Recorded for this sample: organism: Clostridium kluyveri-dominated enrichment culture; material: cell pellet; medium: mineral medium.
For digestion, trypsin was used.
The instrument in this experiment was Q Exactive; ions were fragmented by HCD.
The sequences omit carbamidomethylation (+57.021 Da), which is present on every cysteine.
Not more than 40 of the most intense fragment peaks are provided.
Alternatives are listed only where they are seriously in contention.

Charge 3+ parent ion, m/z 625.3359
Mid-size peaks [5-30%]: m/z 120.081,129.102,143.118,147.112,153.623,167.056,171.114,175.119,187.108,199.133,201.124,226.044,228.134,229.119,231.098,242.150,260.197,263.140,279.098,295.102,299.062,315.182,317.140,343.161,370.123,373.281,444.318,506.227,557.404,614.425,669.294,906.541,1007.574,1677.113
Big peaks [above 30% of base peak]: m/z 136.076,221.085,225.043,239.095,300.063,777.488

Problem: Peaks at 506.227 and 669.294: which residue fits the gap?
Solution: The gap equals 163.067 and corresponds to tyrosine (Y), which has a residue mass of 163.063.

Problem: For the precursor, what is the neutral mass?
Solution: The m/z less the proton mass (1.00728), all multiplied by 3, is 1872.986 Da.

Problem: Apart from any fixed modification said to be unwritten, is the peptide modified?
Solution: Nope.

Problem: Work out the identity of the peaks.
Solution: {"y1 +K": 147.11, "y2 +L": 260.20, "y3 +L": 373.28, "y4 +A": 444.32, "y5 +I": 557.40, "y6 +G": 614.43, "y7 +Y": 777.49, "y8 +E": 906.54, "y9 +T": 1007.57, "b2 +YD": 279.10, "b4 +VQ": 506.23, "b5 +Y": 669.29, "y1-18": 129.10, "internal GIA": 242.15, "internal DVQ": 343.16, "Y immonium": 136.08}

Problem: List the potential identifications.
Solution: YDVQYVVTEYGIALLK
Assignment confidence: 0.99

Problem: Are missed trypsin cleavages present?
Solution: No.